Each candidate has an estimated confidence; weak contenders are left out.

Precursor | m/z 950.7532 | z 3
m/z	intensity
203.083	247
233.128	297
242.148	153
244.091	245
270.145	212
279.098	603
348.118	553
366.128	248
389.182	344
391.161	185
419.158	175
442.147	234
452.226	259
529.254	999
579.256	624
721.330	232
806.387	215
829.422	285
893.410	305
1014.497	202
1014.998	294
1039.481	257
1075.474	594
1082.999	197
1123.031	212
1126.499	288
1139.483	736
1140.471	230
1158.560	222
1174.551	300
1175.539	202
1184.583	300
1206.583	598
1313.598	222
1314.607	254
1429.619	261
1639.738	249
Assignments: 529.254 y4+ | 1313.598 y11+ | 1082.999 y19++ | 1126.499 y20++ | 442.147 b3+ | 1140.471 b10+ | 1314.607 y11+ M+1
Leading candidate: M[Oxidation]MYGVSPWGDAPIDFENSAHVPC[Carbamidomethyl]PR picked at isotope +1
Probability correct: 0.70
Other possibilities: anything else (0.30)

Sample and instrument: This one is from Mus musculus. Enzyme: trypsin. Spectra were recorded on Q Exactive using HCD fragmentation.